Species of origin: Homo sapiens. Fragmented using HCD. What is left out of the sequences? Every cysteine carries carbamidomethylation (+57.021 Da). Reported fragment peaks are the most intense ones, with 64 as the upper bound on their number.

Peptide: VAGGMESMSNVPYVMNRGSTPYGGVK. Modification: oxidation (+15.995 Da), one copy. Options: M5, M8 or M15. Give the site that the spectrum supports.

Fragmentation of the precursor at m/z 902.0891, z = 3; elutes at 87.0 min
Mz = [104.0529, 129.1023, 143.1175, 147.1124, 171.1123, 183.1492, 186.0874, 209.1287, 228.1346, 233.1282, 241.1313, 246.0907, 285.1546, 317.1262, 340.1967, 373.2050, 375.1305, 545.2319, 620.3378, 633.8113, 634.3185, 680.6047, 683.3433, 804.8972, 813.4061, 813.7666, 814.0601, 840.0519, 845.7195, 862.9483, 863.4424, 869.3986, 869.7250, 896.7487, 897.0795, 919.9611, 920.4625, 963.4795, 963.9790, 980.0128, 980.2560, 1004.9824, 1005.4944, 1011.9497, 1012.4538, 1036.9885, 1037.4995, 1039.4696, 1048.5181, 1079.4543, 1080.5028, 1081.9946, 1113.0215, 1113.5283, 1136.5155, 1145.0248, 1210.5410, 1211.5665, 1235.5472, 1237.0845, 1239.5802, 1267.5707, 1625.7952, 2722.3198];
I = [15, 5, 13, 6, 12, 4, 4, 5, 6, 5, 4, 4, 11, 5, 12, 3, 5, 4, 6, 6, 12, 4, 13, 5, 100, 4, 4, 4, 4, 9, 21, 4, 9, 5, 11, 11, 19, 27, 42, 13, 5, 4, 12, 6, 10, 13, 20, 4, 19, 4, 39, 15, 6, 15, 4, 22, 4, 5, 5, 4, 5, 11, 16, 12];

The modification is assigned to M8: VAGGMESM[Oxidation]SNVPYVMNRGSTPYGGVK. The ions y19^2 at 1036.9885, y20^2 at 1080.5028 and y21^2 at 1145.0248 fit M8 and not M5. Judged by y15^2 at 813.4061, y18^2 at 963.4795 and y15 at 1625.7952, the fit is to M8 and not to M15.

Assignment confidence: 99%
Interpreted peaks: Imm-M at 104.0529, y1-18 at 129.1023, a2 at 143.1175, y1 at 147.1124, b2 at 171.1123, int AGG at 186.0874, b3 at 228.1346, int MN at 246.0907, b4 at 285.1546, int AGGM at 317.1262, int GGME at 375.1305, b6 at 545.2319, y6 at 620.3378, y12^2 at 633.8113, y13^2 at 683.3433, y15-17^2 at 804.8972, y15^2 at 813.4061, y16^2 at 862.9483, y17^2 at 919.9611, y17^2 13C at 920.4625, y18^2 at 963.4795, y18^2 13C at 963.9790, y19^2 at 1036.9885, y20-64^2 at 1048.5181, b11 at 1079.4543, y20^2 at 1080.5028, y21-17^2 at 1136.5155, y21^2 at 1145.0248, y22^2 at 1210.5410, y24^2 at 1267.5707, y15 at 1625.7952